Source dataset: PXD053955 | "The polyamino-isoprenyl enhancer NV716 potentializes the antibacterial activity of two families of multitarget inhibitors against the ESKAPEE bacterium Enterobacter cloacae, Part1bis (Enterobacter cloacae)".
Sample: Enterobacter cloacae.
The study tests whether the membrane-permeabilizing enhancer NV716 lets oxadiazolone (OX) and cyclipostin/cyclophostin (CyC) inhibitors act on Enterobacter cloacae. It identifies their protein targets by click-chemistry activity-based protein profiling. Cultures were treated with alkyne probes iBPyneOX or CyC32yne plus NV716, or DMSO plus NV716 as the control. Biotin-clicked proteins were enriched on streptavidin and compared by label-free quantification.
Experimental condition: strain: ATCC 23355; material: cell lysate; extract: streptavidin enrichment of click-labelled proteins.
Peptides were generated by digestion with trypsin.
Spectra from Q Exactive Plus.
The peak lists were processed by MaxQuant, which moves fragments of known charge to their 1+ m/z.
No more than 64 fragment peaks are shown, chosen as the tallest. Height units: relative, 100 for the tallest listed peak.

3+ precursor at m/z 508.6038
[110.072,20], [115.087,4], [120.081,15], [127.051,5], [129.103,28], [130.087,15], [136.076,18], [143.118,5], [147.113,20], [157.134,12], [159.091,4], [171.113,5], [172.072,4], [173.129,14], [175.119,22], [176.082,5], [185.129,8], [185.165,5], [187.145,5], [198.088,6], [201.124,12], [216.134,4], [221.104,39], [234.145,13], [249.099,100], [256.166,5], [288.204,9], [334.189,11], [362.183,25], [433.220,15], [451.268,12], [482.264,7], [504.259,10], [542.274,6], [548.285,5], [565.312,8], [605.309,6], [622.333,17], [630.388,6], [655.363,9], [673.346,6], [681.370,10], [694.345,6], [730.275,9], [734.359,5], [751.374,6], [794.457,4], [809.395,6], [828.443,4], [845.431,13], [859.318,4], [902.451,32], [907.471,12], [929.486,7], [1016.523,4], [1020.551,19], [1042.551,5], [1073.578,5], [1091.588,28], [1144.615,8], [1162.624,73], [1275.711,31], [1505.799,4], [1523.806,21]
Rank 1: (pyro)-QHIAALGRPDFTSK (confidence 0.99)
Mods: cyclisation to pyroglutamate on the N-terminus; Chemical formula: C68H106N20O20; Precursor mass error: +0.2 ppm; Intensity explained: 66%; Measured neutral mass: 1522.790 Da; Order not shown by the fragments: Q1-H2, G7-R8, P9-D10, F11-T12
Peaks accounted for:
110.07	immonium H
120.08	immonium F
129.10	y1-H2O+
130.09	y1-NH3+
143.12	internal LG-CO
147.11	y1+
157.13	internal IA-CO
171.11	internal LG
185.13	internal IA
216.13	y2-H2O+
221.10	a2+
234.15	y2+
249.10	b2+
256.17	internal IAA
334.19	a3+
362.18	b3+
433.22	b4+
482.26	y4+
504.26	b5+
694.35	y6+
907.47	y8+
1020.55	y9+
1042.55	b10+
1073.58	y10-H2O+
1091.59	y10+
1144.62	y11-H2O+
1162.62	y11+
1275.71	y12+
1523.81	prec+